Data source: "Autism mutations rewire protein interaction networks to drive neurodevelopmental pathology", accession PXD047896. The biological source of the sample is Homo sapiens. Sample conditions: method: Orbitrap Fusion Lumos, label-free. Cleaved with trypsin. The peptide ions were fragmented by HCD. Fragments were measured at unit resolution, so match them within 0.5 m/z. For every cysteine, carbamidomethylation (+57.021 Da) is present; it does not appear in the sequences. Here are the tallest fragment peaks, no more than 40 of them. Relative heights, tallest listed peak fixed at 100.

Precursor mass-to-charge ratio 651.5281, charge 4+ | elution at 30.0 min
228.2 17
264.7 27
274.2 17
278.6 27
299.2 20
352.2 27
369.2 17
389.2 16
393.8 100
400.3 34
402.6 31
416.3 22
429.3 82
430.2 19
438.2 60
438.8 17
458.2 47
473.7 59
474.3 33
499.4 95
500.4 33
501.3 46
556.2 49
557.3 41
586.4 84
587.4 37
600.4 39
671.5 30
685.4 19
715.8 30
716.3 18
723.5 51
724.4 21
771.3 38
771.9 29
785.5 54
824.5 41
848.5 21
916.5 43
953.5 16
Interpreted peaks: 274.2 is y2 | 499.4 is y4 | 586.4 is y5 | 723.5 is y6 | 824.5 is y7 | 953.5 is y8 | 715.8 is y12++ | 556.2 is b5 | 278.6 is b5++ | 352.2 is b6++ | 402.6 is b7++ | 438.2 is b8++ | 473.7 is b9++ | 458.2 is b5-H3PO4 | 685.4 is b6-H2O | 389.2 is b8-H3PO4++ | 848.5 is b9-H3PO4 | 500.4 is y4 13C | 724.4 is y6 13C
Match: HS(ph)GGHFTAAVQAMDCETHSPQVR, strong
Modifications: phosphorylation on S2 | Elemental formula: C104H160N35O38PS2 | Share of listed intensity explained: 49% | Bonds covered: 12 of 22 | Protein match: Dual specificity tyrosine-phosphorylation-regulated kinase 1A (DYRK1A, Q13627) | Protein positions: 537-559 | Species: Homo sapiens | Observed mass: 2602.083 Da | Order not shown by the fragments: H1-H5, V10-Q11, A12-C15, P20-Q21, V22-R23